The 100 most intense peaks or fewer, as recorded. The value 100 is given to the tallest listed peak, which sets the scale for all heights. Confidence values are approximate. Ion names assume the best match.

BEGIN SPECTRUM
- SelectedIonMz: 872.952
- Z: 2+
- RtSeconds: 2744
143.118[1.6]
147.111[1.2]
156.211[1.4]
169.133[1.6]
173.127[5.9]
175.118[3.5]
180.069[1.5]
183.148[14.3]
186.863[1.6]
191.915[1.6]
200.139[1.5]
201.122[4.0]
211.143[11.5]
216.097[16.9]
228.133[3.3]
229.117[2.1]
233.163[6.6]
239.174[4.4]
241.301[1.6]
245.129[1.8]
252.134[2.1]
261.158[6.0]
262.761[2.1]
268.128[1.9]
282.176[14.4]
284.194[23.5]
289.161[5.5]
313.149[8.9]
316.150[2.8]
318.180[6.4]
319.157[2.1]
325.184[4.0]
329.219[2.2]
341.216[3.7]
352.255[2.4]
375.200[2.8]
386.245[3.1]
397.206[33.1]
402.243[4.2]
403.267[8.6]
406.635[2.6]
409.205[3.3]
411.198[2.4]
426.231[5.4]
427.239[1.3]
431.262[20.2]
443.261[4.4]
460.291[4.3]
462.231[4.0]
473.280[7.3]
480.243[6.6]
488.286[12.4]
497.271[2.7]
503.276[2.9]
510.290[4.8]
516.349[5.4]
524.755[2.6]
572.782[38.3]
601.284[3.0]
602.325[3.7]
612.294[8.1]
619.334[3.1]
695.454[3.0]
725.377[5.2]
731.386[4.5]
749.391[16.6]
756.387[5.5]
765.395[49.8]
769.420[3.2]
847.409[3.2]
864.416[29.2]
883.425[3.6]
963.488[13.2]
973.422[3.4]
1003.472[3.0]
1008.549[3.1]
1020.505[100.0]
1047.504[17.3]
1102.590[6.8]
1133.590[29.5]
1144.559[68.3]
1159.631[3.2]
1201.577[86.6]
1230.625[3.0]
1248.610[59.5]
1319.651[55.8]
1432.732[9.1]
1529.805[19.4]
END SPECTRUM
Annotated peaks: y1 = 175.12; int(PL-CO) = 183.15; int(IN-CO) = 200.14; int(DI-CO) = 201.12; int(PL) = 211.14; b2 = 216.10; int(IN) = 228.13; int(DI) = 229.12; y2 = 289.16; b3 = 313.15; int(NPL) = 325.18; int(PLAD) = 397.21; y3 = 402.24; b4-NH3 = 409.21; b4 = 426.23; b4 M+1 = 427.24; y4 = 473.28; b5-NH3 = 480.24; b5 = 497.27; int(PLADI) = 510.29; y5 = 602.33; b6 = 612.29; b7 = 725.38; y6-H2O = 731.39; y6 = 749.39; y14-H2O(2+) = 756.39; y14(2+) = 765.40; y7 = 864.42; y8 = 963.49; y9-NH3 = 1003.47; y9 = 1020.51; y10 = 1133.59; y11 = 1248.61; y12 = 1319.65; y13 = 1432.73
Candidate: TNPLADIGVDFEAINR 0.90
Formula: C76H121N21O26; Monoisotopic mass: 1743.8792 Da; Bond coverage: 14 of 15; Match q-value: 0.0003; Neutral mass: 1743.889 Da; Stretches of unproven order: T1-N2
Probably mixed in: GIIFLGPPASSMAALGDK, charge 2, m/z 872.97; its peaks: y1 = 147.11; b3 = 284.19; y3 = 319.16; b4 = 431.26; y5 = 503.28; y11 = 1047.50; y12 = 1144.56; y13 = 1201.58

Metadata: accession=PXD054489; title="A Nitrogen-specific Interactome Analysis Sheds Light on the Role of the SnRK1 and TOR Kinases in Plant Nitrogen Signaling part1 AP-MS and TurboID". Origin (species): Arabidopsis thaliana. Experimental condition: strain: PSB-D cell culture; material: cell suspension culture cells. Proteins were cut into peptides with trypsin. Acquisition was done on Q Exactive.